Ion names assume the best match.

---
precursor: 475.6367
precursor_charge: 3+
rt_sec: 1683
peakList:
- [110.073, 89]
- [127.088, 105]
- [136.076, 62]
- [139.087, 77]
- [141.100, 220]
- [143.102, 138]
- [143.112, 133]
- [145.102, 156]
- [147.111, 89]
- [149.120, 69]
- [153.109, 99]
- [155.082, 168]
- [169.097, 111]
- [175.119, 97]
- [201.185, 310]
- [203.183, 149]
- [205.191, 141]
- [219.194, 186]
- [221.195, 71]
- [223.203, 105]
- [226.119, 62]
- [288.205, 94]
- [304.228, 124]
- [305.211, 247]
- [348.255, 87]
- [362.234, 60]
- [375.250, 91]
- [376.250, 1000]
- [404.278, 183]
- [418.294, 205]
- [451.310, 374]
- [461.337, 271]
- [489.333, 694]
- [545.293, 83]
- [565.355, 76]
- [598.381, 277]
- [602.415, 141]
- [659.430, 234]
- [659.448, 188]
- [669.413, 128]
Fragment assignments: 451.310 (y1 +K(+304.21)), 598.381 (y2 +F), 669.413 (y3 +A), 376.250 (b1 +(+304.21)-A), 489.333 (b2 +L), 602.415 (b3 +L), 659.448 (b4 +G), 348.255 (a1), 461.337 (a2), 127.088 (internal GP-CO), 141.100 (internal PA-CO), 155.082 (internal GP), 169.097 (internal PA), 226.119 (internal GPA), 305.211 (cleaved tag)
First choice: (+304.21)-ALLGPAFK(+304.21)
Estimated confidence: 99%
Modified residues: an iTRAQ 8-plex tag on the N-terminus and an iTRAQ 8-plex tag on K8
Formula: C54[13C]14H113N15[15N]2O15
Calculated mass: 1423.9012 Da
Precursor mass error: -9.1 ppm
Bond coverage: 7 of 7
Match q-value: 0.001
Species: Felis catus
Measured neutral mass: 1423.888 Da

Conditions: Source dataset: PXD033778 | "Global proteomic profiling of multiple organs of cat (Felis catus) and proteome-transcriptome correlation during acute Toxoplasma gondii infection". The sample material stems from Felis catus. Experimental condition: time: 7 days post-infection. Enzymatic digestion was performed using trypsin. Instrument | TripleTOF 5600.